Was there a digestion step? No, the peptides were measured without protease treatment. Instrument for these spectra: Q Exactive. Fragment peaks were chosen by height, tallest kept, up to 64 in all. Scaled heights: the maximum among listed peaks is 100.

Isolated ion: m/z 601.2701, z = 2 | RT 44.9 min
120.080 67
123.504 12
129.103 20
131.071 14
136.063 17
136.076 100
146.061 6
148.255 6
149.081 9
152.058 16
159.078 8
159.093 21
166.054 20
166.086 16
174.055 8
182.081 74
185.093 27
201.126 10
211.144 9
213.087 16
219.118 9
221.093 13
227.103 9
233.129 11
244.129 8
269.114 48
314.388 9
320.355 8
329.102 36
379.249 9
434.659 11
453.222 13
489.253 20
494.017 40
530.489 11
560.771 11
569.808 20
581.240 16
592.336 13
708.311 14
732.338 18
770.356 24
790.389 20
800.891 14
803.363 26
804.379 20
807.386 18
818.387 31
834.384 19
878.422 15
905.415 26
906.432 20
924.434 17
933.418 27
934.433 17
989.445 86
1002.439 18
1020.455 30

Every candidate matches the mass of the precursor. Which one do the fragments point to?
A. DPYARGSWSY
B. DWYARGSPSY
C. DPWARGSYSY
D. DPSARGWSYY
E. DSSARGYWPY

C = DPWARGSYSY. Looking at matched b and y ions, we get 6 for A, 4 for B, 9 for C, 5 for D and 2 for E.

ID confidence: firm, 99%
Ion assignments:
immonium Y	136.076
immonium W	159.093
y1	182.081
a2	185.093
b2	213.087
y2	269.114
y6	732.338
b7	770.356
y7	803.363
b8	933.418
y8	989.445
b9-H2O	1002.439
b9	1020.455